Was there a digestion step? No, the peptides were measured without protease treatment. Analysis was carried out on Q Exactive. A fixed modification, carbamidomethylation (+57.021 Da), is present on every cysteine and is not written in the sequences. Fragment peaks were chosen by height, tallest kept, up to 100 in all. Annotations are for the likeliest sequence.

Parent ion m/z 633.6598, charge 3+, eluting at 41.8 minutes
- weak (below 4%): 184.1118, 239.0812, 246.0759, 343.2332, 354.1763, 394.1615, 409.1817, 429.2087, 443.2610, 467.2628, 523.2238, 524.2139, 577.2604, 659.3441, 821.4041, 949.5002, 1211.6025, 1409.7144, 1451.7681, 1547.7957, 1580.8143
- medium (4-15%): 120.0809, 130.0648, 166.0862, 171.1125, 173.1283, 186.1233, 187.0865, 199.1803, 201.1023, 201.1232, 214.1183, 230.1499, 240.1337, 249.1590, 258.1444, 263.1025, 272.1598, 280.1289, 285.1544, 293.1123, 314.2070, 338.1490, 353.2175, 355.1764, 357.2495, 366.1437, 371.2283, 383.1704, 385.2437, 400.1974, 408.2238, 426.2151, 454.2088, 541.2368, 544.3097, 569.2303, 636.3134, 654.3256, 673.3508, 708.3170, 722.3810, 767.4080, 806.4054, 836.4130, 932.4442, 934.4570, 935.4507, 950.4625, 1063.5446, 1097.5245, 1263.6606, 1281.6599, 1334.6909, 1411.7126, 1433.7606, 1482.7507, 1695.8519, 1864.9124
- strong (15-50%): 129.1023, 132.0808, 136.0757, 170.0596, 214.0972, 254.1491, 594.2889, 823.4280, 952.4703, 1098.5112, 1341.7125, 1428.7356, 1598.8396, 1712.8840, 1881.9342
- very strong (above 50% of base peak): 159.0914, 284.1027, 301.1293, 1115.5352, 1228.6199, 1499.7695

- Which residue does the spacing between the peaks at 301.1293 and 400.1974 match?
  The residue mass of valine (V) is 99.0684, which matches the gap of 99.0681.

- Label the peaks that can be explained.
  166.0862 [y1 +F] | 280.1289 [y2 +N] | 408.2238 [y3 +K] | 594.2889 [y5 +GE] | 722.3810 [y6 +K] | 823.4280 [y7 +T] | 952.4703 [y8 +E] | 1115.5352 [y9 +Y] | 1228.6199 [y10 +I] | 1341.7125 [y11 +L] | 1428.7356 [y12 +S] | 1499.7695 [y13 +A] | 1598.8396 [y14 +V] | 1712.8840 [y15 +N] | 301.1293 [b2 +WN] | 400.1974 [b3 +V] | 263.1025 [y2-NH3] | 577.2604 [y5-NH3] | 806.4054 [y7-NH3] | 934.4570 [y8-H2O] | 935.4507 [y8-NH3] | 1097.5245 [y9-H2O] | 1098.5112 [y9-NH3] | 1211.6025 [y10-NH3] | 1411.7126 [y12-NH3] | 1482.7507 [y13-NH3] | 1695.8519 [y15-NH3] | 284.1027 [b2-NH3] | 383.1704 [b3-NH3] | 454.2088 [b4-NH3] | 541.2368 [b5-NH3] | 654.3256 [b6-NH3] | 767.4080 [b7-NH3] | 171.1125 [int(VA)] | 173.1283 [int(SL-CO)] | 186.1233 [int(KG)] | 201.1232 [int(SL)] | 214.1183 [int(NV)] | 230.1499 [int(TK)] | 240.1337 [int(EK-H2O)] | 254.1491 [int(ASL-H2O)] | 258.1444 [int(EK)] | 272.1598 [int(ASL)] | 285.1544 [int(NVA)] | 293.1123 [int(YE)] | 314.2070 [int(SLI)] | 371.2283 [int(VASL)] | 385.2437 [int(ASLI)] | 394.1615 [int(YET)] | 429.2087 [int(GEKN)] | 443.2610 [int(KGEK)] | 120.0809 [immonium F] | 136.0757 [immonium Y] | 159.0914 [immonium W]

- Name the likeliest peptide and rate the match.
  {"WNVASLIYETKGEKNF": "99%"}

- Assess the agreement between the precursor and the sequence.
  Error in ppm: +0.1 (calculated m/z 633.6597).

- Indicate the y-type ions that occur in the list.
  y1, y2, y3, y5, y6, y7, y8, y9, y10, y11, y12, y13, y14 and y15.

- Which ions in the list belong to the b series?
  b2 and b3.